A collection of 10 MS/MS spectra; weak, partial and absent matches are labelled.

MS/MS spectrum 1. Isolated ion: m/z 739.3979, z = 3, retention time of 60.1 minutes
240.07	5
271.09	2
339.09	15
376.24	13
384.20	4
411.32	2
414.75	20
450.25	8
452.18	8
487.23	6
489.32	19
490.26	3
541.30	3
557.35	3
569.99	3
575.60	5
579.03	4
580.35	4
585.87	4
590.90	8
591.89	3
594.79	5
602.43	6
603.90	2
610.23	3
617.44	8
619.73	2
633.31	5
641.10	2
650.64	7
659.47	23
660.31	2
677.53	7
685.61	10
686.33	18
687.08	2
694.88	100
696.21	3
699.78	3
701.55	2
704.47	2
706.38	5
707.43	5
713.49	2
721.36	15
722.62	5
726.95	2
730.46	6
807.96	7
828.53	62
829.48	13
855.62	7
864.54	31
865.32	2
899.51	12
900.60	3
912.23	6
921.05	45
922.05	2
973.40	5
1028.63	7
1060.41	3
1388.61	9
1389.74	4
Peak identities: {"694.88": "b10++", "828.53": "y5", "921.05": "b14++", "864.54": "b13++", "659.47": "b9++", "414.75": "y5++", "489.32": "y2", "829.48": "y5 iso1", "376.24": "y1", "899.51": "y6", "1388.61": "b10", "450.25": "y6++", "1028.63": "y7", "807.96": "b12++", "602.43": "y3", "487.23": "b6++", "973.40": "b6", "594.79": "b8++", "1389.74": "b10 iso1", "579.03": "y8++", "900.60": "y6 iso1", "1060.41": "b7", "490.26": "y2 iso1", "713.49": "y4-H2O"}
Sequence: K[TMT6plex]NQDEESQEAPELLK[TMT6plex] (0.85); alternatively [TMT6plex]-KNQDEESQEAPELLK[TMT6plex] (0.10)
Taxon: Homo sapiens
Neutral mass: 2215.172 Da
Residues whose order the peaks leave open: K1-E6, P11-E12

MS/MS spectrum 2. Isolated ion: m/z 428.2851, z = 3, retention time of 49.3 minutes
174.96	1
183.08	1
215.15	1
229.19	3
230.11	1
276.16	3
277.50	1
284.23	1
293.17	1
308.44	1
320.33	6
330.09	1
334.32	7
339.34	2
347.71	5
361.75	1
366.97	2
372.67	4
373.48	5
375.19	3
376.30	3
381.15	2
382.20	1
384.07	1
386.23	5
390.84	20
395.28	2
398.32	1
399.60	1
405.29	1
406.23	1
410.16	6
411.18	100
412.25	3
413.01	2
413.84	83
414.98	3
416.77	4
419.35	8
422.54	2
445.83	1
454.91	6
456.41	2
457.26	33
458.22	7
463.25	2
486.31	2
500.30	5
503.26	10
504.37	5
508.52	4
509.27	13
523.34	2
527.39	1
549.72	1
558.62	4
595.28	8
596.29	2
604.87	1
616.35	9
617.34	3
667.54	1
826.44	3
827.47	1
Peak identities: {"413.84": "y7++", "457.26": "b2", "390.84": "b5++", "503.26": "y4", "616.35": "y5", "458.22": "b2 iso1", "334.32": "b4++", "454.91": "b6++", "375.19": "y3", "826.44": "y7", "229.19": "b2++", "276.16": "y2", "617.34": "y5 iso1", "827.47": "y7 iso1"}
Sequence: VK[TMT6plex]PLLQVTR (0.98)
Neutral mass: 1281.833 Da
Residues whose order the peaks leave open: V1-K2, P3-L4, T8-R9

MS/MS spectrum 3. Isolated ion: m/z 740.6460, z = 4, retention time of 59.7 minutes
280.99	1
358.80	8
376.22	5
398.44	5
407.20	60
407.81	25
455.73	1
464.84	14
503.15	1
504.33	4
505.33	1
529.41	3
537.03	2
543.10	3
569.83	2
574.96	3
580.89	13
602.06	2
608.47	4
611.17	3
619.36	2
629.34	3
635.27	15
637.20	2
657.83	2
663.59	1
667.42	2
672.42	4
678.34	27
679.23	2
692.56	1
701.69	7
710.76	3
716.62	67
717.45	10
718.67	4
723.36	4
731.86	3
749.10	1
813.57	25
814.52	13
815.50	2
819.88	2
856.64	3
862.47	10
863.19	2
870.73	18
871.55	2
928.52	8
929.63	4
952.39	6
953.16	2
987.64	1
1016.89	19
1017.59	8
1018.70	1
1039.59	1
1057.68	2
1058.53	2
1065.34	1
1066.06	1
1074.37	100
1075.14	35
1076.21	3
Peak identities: {"1074.37": "b16++", "716.62": "y4 or b16+++", "407.20": "y5++", "678.34": "b15+++", "813.57": "y5", "1016.89": "b15++", "870.73": "b13++", "635.27": "b14+++", "464.84": "y6++", "580.89": "b13+++", "814.52": "y5 iso1", "928.52": "y6", "358.80": "y4++", "952.39": "b14++", "376.22": "y1", "929.63": "y6 iso1", "504.33": "y2", "608.47": "b7++", "529.41": "y7++", "619.36": "y3", "667.42": "y9++", "1057.68": "y7", "1058.53": "y7 iso1", "505.33": "y2 iso1"}
Sequence: K[TMT6plex]NDK[TMT6plex]EAAGEGPALYEDPPDQK[TMT6plex] (0.65); alternatively [TMT6plex]-KNDK[TMT6plex]EAAGEGPALYEDPPDQK[TMT6plex] (0.30)
Taxon: Homo sapiens
Neutral mass: 2958.555 Da

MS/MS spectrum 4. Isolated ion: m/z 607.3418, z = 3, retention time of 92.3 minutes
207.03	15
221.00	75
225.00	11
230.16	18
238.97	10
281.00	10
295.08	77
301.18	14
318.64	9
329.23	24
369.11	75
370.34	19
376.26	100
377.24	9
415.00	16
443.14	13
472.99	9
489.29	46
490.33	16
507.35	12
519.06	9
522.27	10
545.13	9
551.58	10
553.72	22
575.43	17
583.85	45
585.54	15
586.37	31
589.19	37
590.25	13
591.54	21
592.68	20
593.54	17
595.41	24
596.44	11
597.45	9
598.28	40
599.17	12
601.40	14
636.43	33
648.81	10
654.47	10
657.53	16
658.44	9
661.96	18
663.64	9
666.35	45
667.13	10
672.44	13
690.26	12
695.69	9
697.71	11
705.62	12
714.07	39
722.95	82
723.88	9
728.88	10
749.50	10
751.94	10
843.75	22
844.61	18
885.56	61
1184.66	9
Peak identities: {"376.26": "y1", "722.95": "b15++", "295.08": "b3-H2O", "489.29": "y2", "583.85": "b13-H2O++", "666.35": "b14++", "714.07": "b15-H2O++ or b7", "636.43": "y3", "553.72": "y9++", "490.33": "y2 iso1", "657.53": "b14-H2O++", "601.40": "prec-H2O+++", "697.71": "y12++", "654.47": "y11++", "1184.66": "b13", "318.64": "y3++", "377.24": "y1 iso1"}
Sequence: ALQLSNSPGASSAFLK[TMT6plex] (0.90)
Taxon: Homo sapiens
Neutral mass: 1819.004 Da
Residues whose order the peaks leave open: A1-L4, N6-S7, P8-A13

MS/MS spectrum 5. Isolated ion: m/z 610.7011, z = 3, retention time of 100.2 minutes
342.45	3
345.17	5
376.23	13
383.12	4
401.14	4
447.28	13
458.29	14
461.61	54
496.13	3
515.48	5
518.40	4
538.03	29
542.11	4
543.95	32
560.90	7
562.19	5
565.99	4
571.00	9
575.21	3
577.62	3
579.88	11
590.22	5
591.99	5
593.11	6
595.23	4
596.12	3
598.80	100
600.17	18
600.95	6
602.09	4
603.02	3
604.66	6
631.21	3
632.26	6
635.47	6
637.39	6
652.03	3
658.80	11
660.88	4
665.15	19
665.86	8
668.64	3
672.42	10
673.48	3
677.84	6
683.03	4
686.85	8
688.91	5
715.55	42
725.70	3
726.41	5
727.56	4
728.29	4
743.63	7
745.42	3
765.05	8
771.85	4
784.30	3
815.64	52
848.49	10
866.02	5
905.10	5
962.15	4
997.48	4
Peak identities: {"815.64": "y13++", "715.55": "y11++", "543.95": "y8++", "665.15": "y10++", "600.17": "y9++", "458.29": "y4", "579.88": "b9++", "672.42": "y6", "571.00": "b9-H2O++", "765.05": "y12++", "686.85": "b11++", "345.17": "y3", "515.48": "y7++", "866.02": "y14++", "673.48": "y6 iso1", "631.21": "b6"}
Sequence: VTTVTEIGK[TMT6plex]DVIGLR (0.99)
Taxon: Homo sapiens
Neutral mass: 1829.081 Da
Residues whose order the peaks leave open: D10-V11, G13-R15

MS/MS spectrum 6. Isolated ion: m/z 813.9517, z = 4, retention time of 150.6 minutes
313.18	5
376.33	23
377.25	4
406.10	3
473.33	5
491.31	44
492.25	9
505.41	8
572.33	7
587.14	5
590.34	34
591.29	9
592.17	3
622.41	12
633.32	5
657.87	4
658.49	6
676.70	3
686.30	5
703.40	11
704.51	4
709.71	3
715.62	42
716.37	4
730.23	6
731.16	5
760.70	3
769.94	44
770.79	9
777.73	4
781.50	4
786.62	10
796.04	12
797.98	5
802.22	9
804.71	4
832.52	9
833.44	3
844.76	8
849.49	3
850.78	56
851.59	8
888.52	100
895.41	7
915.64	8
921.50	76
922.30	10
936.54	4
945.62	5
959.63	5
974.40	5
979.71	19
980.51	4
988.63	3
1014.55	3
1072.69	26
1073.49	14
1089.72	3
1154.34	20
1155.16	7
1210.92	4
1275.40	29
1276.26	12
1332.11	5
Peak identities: {"888.52": "y12-H2O++", "850.78": "b12++", "491.31": "y2", "590.34": "y3", "1275.40": "b18++", "1072.69": "b15++", "376.33": "y1", "1154.34": "b16++", "979.71": "b14++", "622.41": "b7++", "703.40": "y4", "786.62": "b11++", "591.29": "y3 iso1", "492.25": "y2 iso1", "832.52": "y5", "915.64": "b13++", "505.41": "b5++", "572.33": "y3-H2O", "945.62": "y6", "657.87": "b8++", "377.25": "y1 iso1", "704.51": "y4 iso1", "833.44": "y5 iso1"}
Sequence: [TMT6plex]-K[TMT6plex]EPPVYAAGSLEEQWYLEIVDK[TMT6plex] picked at isotope +1 (0.99)
Taxon: Homo sapiens
Neutral mass: 3251.778 Da (M+1 peak)
Residues whose order the peaks leave open: K1-V5, Y6-A7, G9-L11

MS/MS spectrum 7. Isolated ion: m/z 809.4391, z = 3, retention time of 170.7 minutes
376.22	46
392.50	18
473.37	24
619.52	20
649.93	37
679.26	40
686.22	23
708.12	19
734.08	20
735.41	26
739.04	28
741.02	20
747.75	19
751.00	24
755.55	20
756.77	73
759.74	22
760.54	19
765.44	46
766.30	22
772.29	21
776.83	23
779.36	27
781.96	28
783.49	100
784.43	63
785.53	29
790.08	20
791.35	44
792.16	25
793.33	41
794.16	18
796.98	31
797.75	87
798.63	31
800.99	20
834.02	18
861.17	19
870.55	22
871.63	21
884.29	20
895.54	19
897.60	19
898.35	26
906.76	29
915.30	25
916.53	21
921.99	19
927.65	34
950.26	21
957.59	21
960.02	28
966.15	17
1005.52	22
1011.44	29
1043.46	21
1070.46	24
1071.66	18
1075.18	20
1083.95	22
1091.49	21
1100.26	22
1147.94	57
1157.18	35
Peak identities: {"783.49": "y4", "756.77": "y11++", "784.43": "y4 iso1", "765.44": "y4-H2O", "376.22": "y1", "679.26": "b12++", "735.41": "b13++", "915.30": "b8", "1070.46": "y7", "686.22": "y3", "870.55": "y5", "766.30": "y4-H2O iso1", "957.59": "y6"}
Sequence: TMNLNPMILTNILSSPYFK[TMT6plex] (0.90)
Taxon: Homo sapiens
Neutral mass: 2425.295 Da
Residues whose order the peaks leave open: T1-I8, L9-I12, Y17-F18

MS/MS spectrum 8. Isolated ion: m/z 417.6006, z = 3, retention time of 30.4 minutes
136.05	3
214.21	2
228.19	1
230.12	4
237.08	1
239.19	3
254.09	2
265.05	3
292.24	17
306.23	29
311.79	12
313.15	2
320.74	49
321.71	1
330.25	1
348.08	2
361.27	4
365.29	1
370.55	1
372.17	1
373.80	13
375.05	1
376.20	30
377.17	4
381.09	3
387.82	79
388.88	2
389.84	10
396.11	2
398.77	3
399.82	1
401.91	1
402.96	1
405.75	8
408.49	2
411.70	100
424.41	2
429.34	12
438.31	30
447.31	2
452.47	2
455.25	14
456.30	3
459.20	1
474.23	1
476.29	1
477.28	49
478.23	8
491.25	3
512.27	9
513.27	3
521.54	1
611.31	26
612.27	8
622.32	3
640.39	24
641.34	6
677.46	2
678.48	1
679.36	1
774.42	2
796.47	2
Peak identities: {"411.70": "prec-H2O+++", "387.82": "b5++", "477.28": "y2", "320.74": "y3++", "438.31": "b6++", "376.20": "y1", "306.23": "b4++", "611.31": "b4", "640.39": "y3", "455.25": "b2", "429.34": "b6-H2O++", "389.84": "y5-H2O++", "512.27": "b3", "612.27": "b4 iso1", "478.23": "y2 iso1", "641.34": "y3 iso1", "377.17": "y1 iso1", "361.27": "y4-H2O++", "136.05": "immonium Y", "398.77": "y5++", "456.30": "b2 iso1", "622.32": "y3-H2O", "239.19": "y2++", "513.27": "b3 iso1", "447.31": "y6++", "796.47": "y5"}
Sequence: K[TMT6plex]PGVYTK[TMT6plex] (0.90)
Neutral mass: 1249.780 Da
Residues whose order the peaks leave open: none

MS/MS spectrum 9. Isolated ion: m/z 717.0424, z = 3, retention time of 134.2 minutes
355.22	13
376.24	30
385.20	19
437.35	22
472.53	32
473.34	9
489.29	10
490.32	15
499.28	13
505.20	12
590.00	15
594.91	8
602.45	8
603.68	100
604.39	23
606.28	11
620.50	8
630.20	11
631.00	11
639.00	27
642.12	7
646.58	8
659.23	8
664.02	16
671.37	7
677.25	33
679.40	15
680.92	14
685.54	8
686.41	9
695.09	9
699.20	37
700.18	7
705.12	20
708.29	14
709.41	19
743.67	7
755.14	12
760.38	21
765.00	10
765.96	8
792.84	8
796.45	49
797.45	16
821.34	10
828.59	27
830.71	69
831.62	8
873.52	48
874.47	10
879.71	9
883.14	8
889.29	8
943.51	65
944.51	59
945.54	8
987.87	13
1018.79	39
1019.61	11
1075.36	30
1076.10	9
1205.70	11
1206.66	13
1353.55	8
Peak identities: {"603.68": "b9++ or y10++", "943.51": "y8", "796.45": "y7", "873.52": "b6", "677.25": "b10++", "472.53": "y8++", "639.00": "y11++", "437.35": "b6++", "760.38": "b5", "709.41": "y6", "385.20": "y3", "797.45": "y7 iso1", "987.87": "b16++", "499.28": "y4", "355.22": "y6++", "1206.66": "b9", "1205.70": "y10", "686.41": "y12-H2O++", "883.14": "b14++", "1353.55": "b10"}
Sequence: [TMT6plex]-ATENDIAN[Deamidated]FFSPLNPIR (0.65); alternatively [TMT6plex]-ATEN[Deamidated]DIANFFSPLNPIR (0.15)
Neutral mass: 2148.105 Da

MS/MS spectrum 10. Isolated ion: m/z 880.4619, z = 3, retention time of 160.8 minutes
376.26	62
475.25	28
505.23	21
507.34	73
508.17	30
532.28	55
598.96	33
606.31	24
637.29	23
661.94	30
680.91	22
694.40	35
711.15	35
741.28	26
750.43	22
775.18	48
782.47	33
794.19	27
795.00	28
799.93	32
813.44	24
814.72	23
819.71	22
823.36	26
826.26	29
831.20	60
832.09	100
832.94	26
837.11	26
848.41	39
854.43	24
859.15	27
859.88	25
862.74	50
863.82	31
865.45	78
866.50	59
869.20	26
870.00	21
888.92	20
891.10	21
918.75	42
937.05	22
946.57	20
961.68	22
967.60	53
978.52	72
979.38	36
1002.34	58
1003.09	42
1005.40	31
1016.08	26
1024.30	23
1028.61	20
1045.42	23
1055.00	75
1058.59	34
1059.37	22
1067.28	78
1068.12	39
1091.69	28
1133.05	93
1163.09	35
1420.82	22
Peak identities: {"1133.05": "b20++", "1067.28": "b19++", "865.45": "y5", "507.34": "y2", "978.52": "y6", "376.26": "y1", "1002.34": "y15++ or b18++", "775.18": "b14++", "979.38": "y6 iso1", "711.15": "b13++", "1058.59": "y16++", "799.93": "y19+++", "508.17": "y2 iso1", "1091.69": "y7", "637.29": "b6", "1420.82": "b13", "750.43": "y4"}
Sequence: LESGHLPSMQQLVQILDNEMK[TMT6plex] (0.99)
Taxon: Homo sapiens
Neutral mass: 2638.364 Da
Residues whose order the peaks leave open: L1-E2, S3-H5, P7-V13, N18-E19

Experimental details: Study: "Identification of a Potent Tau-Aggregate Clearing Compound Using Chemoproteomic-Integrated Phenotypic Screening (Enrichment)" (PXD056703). Sample: Homo sapiens. Chemoproteomic target identification for a tau-aggregate clearing compound: SH-SY5Y cells were treated with photoaffinity/alkyne probe compounds with or without excess competitor compound, and probe-labelled proteins were enriched and quantified by TMT multiplexing. The study aims to find the protein targets (e.g. ER thioredoxin-domain proteins) that mediate tau aggregate clearance. Sample conditions: strain: SH-SY5Y; material: cell lysate; extract: streptavidin enrichment of probe-labelled proteins. Proteolytic enzyme: trypsin. Spectra were recorded on Orbitrap Fusion Lumos using CID fragmentation. Low-resolution MS/MS; allow 0.5 m/z on fragment masses.